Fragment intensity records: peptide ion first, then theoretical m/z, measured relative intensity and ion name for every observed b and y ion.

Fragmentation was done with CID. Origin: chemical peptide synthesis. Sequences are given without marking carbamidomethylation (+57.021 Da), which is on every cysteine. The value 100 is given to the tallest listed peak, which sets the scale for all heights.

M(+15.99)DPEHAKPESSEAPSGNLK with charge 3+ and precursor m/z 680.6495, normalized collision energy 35
216.1343	1	y4++
260.1969	2	y2+
263.0696	11	b2+
308.1767	6	y6++
313.6156	1	b5++
343.6952	1	y7++
360.1224	1	b3+
374.2398	1	y3+
408.2165	1	y8++
413.1816	1	b7++
431.2613	4	y4+
461.7080	1	b8++
489.1650	4	b4+
495.2485	1	y10++
518.2933	13	y5+
526.2293	10	b9++
559.7698	1	y11++
569.7453	8	b10++
608.2962	30	y12++
613.2614	6	b11++
615.3461	100	y6+
626.2239	13	b5+
672.3437	11	y13++
686.3832	23	y7+
697.2610	14	b6+
707.8622	13	y14++
713.3012	39	b13++
761.8276	5	b14++
776.3917	29	y15++
805.3436	3	b15++
815.4258	16	y8+
825.3560	27	b7+
833.8543	2	b16++
840.9130	5	y16++
889.4394	93	y17++
890.8758	17	b17++
902.4578	17	y9+
922.4088	1	b8+
947.4178	14	b18++
989.4898	22	y10+
1051.4513	3	b9+
1118.5323	3	y11+
1138.4834	1	b10+
1215.5852	13	y12+
1225.5154	1	b11+
1343.6802	1	y13+
1354.5580	1	b12+
1425.5951	3	b13+
1609.6799	1	b15+

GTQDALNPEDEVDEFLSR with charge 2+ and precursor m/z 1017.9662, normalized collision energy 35
287.1350	1	b3+
375.2350	3	y3+
402.1619	1	b4+
473.1991	3	b5+
522.3035	8	y4+
555.2591	1	y9++
586.2831	7	b6+
651.3461	6	y5+
668.3068	1	y11++
700.3260	17	b7+
725.3282	1	y12++
766.3730	13	y6+
797.3788	1	b8+
817.3889	1	y14++
865.4414	5	y7+
874.9023	1	y15++
926.4214	2	b9+
938.9316	2	y16++
994.4840	7	y8+
1041.4484	1	b10+
1109.5110	6	y9+
1170.4910	2	b11+
1238.5536	3	y10+
1269.5593	4	b12+
1335.6063	100	y11+
1384.5863	3	b13+
1449.6492	35	y12+
1513.6289	3	b14+
1562.7333	7	y13+
1633.7704	2	y14+
1660.6973	2	b15+
1748.7974	2	y15+
1773.7814	2	b16+
1860.8134	1	b17+
1876.8560	1	y16+

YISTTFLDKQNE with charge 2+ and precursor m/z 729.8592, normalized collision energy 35
262.1034	15	y2+
277.1547	19	b2+
364.1867	8	b3+
390.1619	6	y3+
447.2218	6	y7++
465.2344	2	b4+
497.7456	1	y8++
518.2569	34	y4+
535.2819	1	b9++
548.2695	16	y9++
566.2820	10	b5+
591.7855	17	y10++
599.3112	20	b10++
633.2839	55	y5+
656.3326	100	b11++
713.3505	24	b6+
746.3679	45	y6+
826.4345	14	b7+
893.4363	63	y7+
941.4615	24	b8+
994.4840	23	y8+
1069.5564	19	b9+
1095.5317	16	y9+
1182.5637	86	y10+
1197.6150	57	b10+
1295.6478	3	y11+
1311.6580	6	b11+

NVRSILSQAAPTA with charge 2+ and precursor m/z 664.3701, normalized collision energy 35
191.1026	1	y2+
214.1186	1	b2+
288.1554	38	y3+
342.2136	1	b6++
359.1925	7	y4+
370.2197	1	b3+
430.2296	2	y5+
449.7589	1	b8++
457.2518	1	b4+
485.2774	3	b9++
520.7960	7	b10++
558.2882	3	y6+
569.3224	5	b11++
570.3358	5	b5+
607.3486	1	y12++
619.8462	22	b12++
645.3203	10	y7+
683.4199	13	b6+
758.4043	3	y8+
770.4519	4	b7+
871.4883	1	y9+
898.5105	7	b8+
958.5204	1	y10+
969.5476	15	b9+
1040.5847	100	b10+
1114.6215	1	y11+
1137.6375	1	b11+
1213.6899	1	y12+
1238.6852	1	b12+

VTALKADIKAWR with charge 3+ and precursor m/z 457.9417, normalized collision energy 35
175.1190	2	y1+
181.1028	1	y2++
201.1234	6	b2+
216.6213	1	y3++
257.1734	1	b5++
272.1605	5	b3+
280.6688	1	y4++
292.6920	1	b6++
350.2054	1	b7++
361.1983	4	y2+
385.2445	2	b4+
406.7475	1	b8++
430.2429	5	y7++
432.2354	54	y3+
470.7949	1	b9++
506.3135	1	b10++
513.3395	1	b5+
560.3303	10	y4+
584.3766	1	b6+
586.3510	70	y10++
599.3531	1	b11++
636.8748	27	y11++
673.4144	2	y5+
699.4036	100	b7+
788.4413	1	y6+
812.4876	3	b8+
859.4785	3	y7+
940.5826	1	b9+
987.5734	1	y8+
1100.6575	1	y9+

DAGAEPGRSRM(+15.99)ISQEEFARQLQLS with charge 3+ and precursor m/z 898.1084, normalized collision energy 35
315.1299	6	b4+
347.1925	2	y3+
408.2403	2	y7++
421.1936	2	b9++
444.1725	13	b5+
460.2766	2	y4+
481.7745	2	y8++
499.2441	25	b10++
546.2958	3	y9++
572.7618	10	b11++
588.3351	6	y5+
598.2467	7	b7+
629.3038	11	b12++
672.8199	11	b13++
674.8464	3	y11++
718.3624	12	y12++
736.8492	12	b14++
744.4363	60	y6+
754.3478	17	b8+
801.3705	54	b15++
815.4734	84	y7+
848.4222	91	y14++
865.8918	100	b16++
926.4727	9	y15++
939.4260	11	b17++
962.5418	82	y8+
969.9887	11	y16++
974.9445	14	b18++
997.4810	7	b10+
1048.0393	5	y17++
1052.9951	9	b19++
1076.5500	46	y18++
1091.5844	61	y9+
1117.0244	52	b20++
1125.0764	26	y19++
1144.5164	6	b11+
1173.5664	8	b21++
1189.5977	6	y20++
1220.6270	27	y10+
1225.1162	4	y21++
1237.5957	5	b22++
1253.6270	4	y22++
1257.6005	3	b12+
1294.1377	2	b23++
1344.6324	2	b13+
1348.6855	7	y11+
1435.7175	12	y12+
1472.6910	1	b14+
1548.8016	7	y13+
1695.8370	2	y14+
1948.8817	1	b18+

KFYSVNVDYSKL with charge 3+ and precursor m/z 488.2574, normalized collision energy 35
174.1181	1	y3++
220.1206	1	b3++
255.6497	5	y4++
260.1969	3	y2+
276.1707	4	b2+
313.1632	15	y5++
313.1708	15	b5++
347.2289	13	y3+
362.6974	14	y6++
370.1923	16	b6++
419.7189	62	y7++
419.7265	62	b7++
439.2340	12	b3+
469.2531	6	y8++
477.2400	30	b8++
510.2922	41	y4+
512.7691	3	y9++
526.2660	7	b4+
558.7717	4	b9++
594.3008	2	y10++
602.2877	6	b10++
625.3192	100	y5+
625.3344	100	b5+
666.3351	83	b11++
724.3876	15	y6+
739.3774	38	b6+
838.4305	12	y7+
838.4457	12	b7+
937.4989	1	y8+
953.4727	2	b8+
1116.5360	1	b9+
1187.5942	1	y10+
1203.5681	1	b10+

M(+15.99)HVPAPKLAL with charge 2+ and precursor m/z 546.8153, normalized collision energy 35
203.1390	1	y2+
271.1891	1	y5++
285.1016	11	b2+
316.2231	2	y3+
325.1600	1	b6++
355.2340	1	y7++
384.1700	29	b3+
389.2074	100	b7++
404.7682	1	y8++
444.3181	1	y4+
445.7495	10	b8++
481.2228	19	b4+
481.2680	19	b9++
541.3708	2	y5+
552.2599	1	b5+
612.4079	1	y6+
649.3126	1	b6+
709.4607	34	y7+
777.4076	2	b7+
808.5291	3	y8+
890.4917	1	b8+
945.5880	1	y9+
961.5288	2	b9+

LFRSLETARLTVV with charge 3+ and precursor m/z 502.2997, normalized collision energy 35
217.1547	20	y2+
261.1598	1	b2+
309.1921	1	b5++
318.2024	2	y3+
373.7134	13	b6++
380.2398	9	y7++
417.2609	1	b3+
424.2372	35	b7++
431.2864	4	y4+
444.7611	3	y8++
459.7558	4	b8++
501.3031	1	y9++
504.2929	1	b4+
537.8063	12	b9++
544.8192	1	y10++
587.3875	6	y5+
594.3484	10	b10++
617.3770	3	b5+
622.8697	8	y11++
644.8723	100	b11++
658.4246	6	y6+
746.4196	7	b6+
759.4723	13	y7+
847.4672	1	b7+
888.5149	1	y8+
918.5043	1	b8+